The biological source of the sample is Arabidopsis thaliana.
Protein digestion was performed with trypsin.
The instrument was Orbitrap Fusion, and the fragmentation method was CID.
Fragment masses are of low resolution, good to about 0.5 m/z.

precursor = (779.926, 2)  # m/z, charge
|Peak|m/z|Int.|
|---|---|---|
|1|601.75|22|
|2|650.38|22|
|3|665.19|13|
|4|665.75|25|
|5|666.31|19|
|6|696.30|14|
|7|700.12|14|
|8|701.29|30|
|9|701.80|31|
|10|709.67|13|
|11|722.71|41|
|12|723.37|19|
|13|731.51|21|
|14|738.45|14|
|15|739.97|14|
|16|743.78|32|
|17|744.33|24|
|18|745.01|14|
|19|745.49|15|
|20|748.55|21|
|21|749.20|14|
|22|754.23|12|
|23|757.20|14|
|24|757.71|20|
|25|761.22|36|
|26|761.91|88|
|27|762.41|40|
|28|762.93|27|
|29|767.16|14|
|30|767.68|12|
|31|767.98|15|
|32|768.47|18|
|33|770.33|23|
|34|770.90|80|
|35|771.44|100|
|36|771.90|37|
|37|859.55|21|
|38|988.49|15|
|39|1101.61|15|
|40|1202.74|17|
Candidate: NLETLEKNGVNSLK [99%]
PTMs: none | Molecular formula: C66H115N19O24 | Bonds covered: 5 of 13 | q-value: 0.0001 | Observed mass: 1557.837 Da | Order taken from the database: N1-E3, N8-K14
Fragment matches: 731.51 = y7, 859.55 = y8, 988.49 = y9, 1101.61 = y10, 1202.74 = y11, 770.90 = parent-H2O 2+